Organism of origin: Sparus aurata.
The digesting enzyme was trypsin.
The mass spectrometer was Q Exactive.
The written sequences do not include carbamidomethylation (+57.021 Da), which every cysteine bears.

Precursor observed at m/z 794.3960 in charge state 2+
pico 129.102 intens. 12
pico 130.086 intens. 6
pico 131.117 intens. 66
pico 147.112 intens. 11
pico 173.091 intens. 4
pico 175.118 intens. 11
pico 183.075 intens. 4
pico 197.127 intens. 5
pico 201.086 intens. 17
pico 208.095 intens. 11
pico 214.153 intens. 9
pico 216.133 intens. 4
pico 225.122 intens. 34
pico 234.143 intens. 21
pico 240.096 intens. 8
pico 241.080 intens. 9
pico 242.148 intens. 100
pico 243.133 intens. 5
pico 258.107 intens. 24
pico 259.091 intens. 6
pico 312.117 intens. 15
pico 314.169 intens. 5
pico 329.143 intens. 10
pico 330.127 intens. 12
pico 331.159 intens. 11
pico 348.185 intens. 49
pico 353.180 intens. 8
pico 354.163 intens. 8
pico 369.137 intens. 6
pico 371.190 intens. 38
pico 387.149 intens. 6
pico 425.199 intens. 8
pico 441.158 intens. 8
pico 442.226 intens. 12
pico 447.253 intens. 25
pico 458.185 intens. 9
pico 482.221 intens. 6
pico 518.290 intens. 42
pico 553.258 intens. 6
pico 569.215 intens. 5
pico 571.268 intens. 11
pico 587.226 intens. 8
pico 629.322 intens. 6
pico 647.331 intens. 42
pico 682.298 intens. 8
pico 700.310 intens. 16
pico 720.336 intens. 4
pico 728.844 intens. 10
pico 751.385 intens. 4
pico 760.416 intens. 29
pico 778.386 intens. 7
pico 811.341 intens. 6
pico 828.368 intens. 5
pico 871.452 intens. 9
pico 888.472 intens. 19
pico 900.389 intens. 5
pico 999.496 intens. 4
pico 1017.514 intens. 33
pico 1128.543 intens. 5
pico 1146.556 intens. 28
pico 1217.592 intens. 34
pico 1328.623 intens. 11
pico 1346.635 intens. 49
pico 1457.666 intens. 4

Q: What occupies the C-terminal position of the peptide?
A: Lysine, symbol K.

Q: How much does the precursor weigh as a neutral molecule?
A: 1586.777 Da, where the mass equals 2 times (m/z − 1.00728).

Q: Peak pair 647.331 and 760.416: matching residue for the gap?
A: Delta = 113.085; match: leucine or isoleucine (L/I) (residue mass 113.084).

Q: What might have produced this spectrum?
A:
1. LQEAEEQIEAVNSK | 99%

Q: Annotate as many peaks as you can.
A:
147.112,y(1)
234.143,y(2)
348.185,y(3)
447.253,y(4)
518.290,y(5)
647.331,y(6)
760.416,y(7)
888.472,y(8)
1017.514,y(9)
1146.556,y(10)
1217.592,y(11)
1346.635,y(12)
242.148,b(2)
371.190,b(3)
442.226,b(4)
571.268,b(5)
700.310,b(6)
828.368,b(7)
129.102,y(1)-18
130.086,y(1)-17
216.133,y(2)-18
331.159,y(3)-17
629.322,y(6)-18
871.452,y(8)-17
999.496,y(9)-18
1128.543,y(10)-18
1328.623,y(12)-18
1457.666,y(13)-17
728.844,y(13)-18^2+
225.122,b(2)-17
353.180,b(3)-18
354.163,b(3)-17
425.199,b(4)-17
553.258,b(5)-18
682.298,b(6)-18
811.341,b(7)-17
214.153,a(2)
173.091,internal-EA-28
183.075,internal-EA-18
201.086,internal-EA
240.096,internal-QE-18
241.080,internal-EE-18
243.133,internal-IE
258.107,internal-QE
259.091,internal-EE
312.117,internal-EAE-18
314.169,internal-IEA
329.143,internal-QEA
330.127,internal-EAE
369.137,internal-EEQ-18
387.149,internal-EEQ
458.185,internal-QEAE

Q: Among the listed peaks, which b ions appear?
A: b2, b3, b4, b5, b6 and b7.